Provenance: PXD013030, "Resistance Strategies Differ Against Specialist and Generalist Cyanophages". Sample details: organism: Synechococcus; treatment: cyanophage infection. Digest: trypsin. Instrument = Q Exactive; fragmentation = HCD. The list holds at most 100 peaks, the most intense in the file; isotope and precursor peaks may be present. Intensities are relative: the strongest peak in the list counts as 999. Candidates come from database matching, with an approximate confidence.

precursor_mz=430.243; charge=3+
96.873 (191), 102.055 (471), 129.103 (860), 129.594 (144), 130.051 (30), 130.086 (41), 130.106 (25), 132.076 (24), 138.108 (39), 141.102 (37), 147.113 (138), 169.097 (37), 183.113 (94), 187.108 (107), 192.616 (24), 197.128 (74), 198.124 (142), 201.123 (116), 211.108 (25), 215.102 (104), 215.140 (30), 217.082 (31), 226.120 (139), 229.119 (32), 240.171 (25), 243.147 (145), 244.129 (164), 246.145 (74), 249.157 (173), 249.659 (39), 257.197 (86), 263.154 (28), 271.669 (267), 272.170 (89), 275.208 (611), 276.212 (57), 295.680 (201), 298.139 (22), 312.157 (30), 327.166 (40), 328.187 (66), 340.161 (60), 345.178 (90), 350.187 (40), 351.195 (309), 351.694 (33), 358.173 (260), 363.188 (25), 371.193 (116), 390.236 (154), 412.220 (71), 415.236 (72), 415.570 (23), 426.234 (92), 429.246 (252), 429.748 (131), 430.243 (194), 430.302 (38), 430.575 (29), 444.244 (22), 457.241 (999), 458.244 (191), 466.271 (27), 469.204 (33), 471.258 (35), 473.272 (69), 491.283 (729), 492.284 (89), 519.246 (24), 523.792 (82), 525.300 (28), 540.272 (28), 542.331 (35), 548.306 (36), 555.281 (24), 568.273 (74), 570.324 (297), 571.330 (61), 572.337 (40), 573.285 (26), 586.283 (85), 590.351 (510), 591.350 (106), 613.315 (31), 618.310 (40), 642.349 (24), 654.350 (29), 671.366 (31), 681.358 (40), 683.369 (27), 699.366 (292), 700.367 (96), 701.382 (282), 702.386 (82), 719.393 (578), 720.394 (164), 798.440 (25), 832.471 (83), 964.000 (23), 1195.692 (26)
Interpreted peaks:
147.11 → y1 +K
275.21 → y2 +K
138.11 → y2(2+)
390.24 → y3 +D
491.28 → y4 +T
246.15 → y4(2+)
590.35 → y5 +V
295.68 → y5(2+)
719.39 → y6 +E
832.47 → y7 +I
523.79 → y9(2+) +DV
243.15 → b2 +[Carbamidomethyl]-GK
358.17 → b3 +D
457.24 → b4 +V
570.32 → b5 +I
699.37 → b6 +E
350.19 → b6(2+)
798.44 → b7 +V
129.10 → y1-H2O
130.09 → y1-NH3
257.20 → y2-H2O
129.59 → y2-NH3(2+)
187.11 → y3-NH3(2+)
473.27 → y4-H2O
701.38 → y6-H2O
351.20 → y6-H2O(2+)
226.12 → b2-NH3
340.16 → b3-H2O
681.36 → b6-H2O
429.25 → a4
542.33 → a5
430.24 → precursor(3+)
183.11 → VT-H2O internal
201.12 → VT internal
211.11 → EV-H2O internal
215.10 → DV internal
217.08 → TD internal
229.12 → EV internal
244.13 → KD internal
327.17 → TDK-H2O internal
328.19 → DVI internal
345.18 → TDK internal
444.24 → VTDK internal
102.06 → imm E
276.21 → y2 M+1
351.69 → y6-H2O(2+) M+1
430.58 → precursor(3+) M+1
458.24 → b4 M+1
492.28 → y4 M+1
571.33 → b5 M+1
572.34 → b5 M+2
591.35 → y5 M+1
700.37 → b6 M+1
702.39 → y6-H2O M+1
720.39 → y6 M+1
Matches:
  [Carbamidomethyl]-GKDVIEVTDKK, 0.60
  GK[Carbamidomethyl]DVIEVTDKK, 0.10
Too few site-determining ions to place the modification firmly.